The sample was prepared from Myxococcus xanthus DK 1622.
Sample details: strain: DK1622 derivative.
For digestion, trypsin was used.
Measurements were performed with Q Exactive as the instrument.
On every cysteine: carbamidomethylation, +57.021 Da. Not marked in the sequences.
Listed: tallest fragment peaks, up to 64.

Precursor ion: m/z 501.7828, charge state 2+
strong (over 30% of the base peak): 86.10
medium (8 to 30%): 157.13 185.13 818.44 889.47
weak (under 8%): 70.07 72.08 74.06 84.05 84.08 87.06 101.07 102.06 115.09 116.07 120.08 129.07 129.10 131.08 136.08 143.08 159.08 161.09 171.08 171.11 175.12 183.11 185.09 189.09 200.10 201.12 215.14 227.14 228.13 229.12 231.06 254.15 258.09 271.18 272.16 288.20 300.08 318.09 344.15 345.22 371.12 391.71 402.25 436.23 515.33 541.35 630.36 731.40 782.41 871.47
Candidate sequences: {"IASTDLNLR": "99%"}
Mods: none; Monoisotopic mass: 1001.5506 Da; Precursor mass error: +0.5 ppm; Intensity explained: 80%; Cleavages seen: 8 of 8; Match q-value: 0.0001; Neutral mass: 1001.551 Da; Order not fixed by the main ion series: none
Peak identities: Imm-T 74.06 | Imm-L/I 86.10 | Imm-N 87.06 | int(AS-CO) 131.08 | a2 157.13 | int(AS) 159.08 | int(ST-CO) 161.09 | int(ST-H2O) 171.08 | y1 175.12 | b2 185.13 | int(ST) 189.09 | int(DL-CO) 201.12 | int(LN) 228.13 | int(DL) 229.12 | b3-H2O 254.15 | y2-NH3 271.18 | b3 272.16 | y2 288.20 | y3 402.25 | y8-H2O²⁺ 436.23 | y4 515.33 | y5 630.36 | y6 731.40 | y7 818.44 | y8-H2O 871.47 | y8 889.47